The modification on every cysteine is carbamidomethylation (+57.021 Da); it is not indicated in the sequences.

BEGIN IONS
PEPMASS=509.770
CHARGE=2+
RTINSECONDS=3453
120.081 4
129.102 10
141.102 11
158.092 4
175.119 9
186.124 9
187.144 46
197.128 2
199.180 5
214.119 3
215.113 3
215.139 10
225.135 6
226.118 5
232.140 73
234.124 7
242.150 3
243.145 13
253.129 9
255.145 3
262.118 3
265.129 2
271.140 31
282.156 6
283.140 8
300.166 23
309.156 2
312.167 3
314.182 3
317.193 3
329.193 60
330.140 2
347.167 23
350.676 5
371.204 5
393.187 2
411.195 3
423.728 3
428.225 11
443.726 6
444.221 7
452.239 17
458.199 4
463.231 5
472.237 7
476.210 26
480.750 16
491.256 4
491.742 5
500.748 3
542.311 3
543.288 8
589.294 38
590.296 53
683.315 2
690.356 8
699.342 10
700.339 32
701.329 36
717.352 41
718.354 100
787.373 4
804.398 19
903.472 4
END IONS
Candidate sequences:
1. TLNFVDPGR (99%)
Calculated mass: 1017.5243 Da
Explained intensity: 28%
Bond coverage: 6 of 8
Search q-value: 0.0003
Protein match: RNA 3'-terminal phosphate cyclase (A0A0F7SQ43)
Residues: 179-187
Taxon: Phaffia rhodozyma
Observed mass: 1017.525 Da
Ions assigned:
* 120.08 = F immonium
* 158.09 = y1-17
* 175.12 = y1
* 187.14 = a2
* 197.13 = b2-18
* 215.11 = y2-17
* 215.14 = b2
* 232.14 = y2
* 312.17 = y3-17
* 329.19 = y3
* 444.22 = y4
* 543.29 = y5
* 787.37 = y7-17
* 804.40 = y7

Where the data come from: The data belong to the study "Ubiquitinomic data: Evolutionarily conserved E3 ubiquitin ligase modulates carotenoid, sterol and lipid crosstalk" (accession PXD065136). Species: Phaffia rhodozyma. Conditions of this sample: strain: CBS 6938; material: cells; time: 12 h culture; extract: K-ε-GG ubiquitin remnant peptide enrichment. Proteins were digested with trypsin. Peptides were fragmented with HCD and the spectra were recorded on Q Exactive HF-X.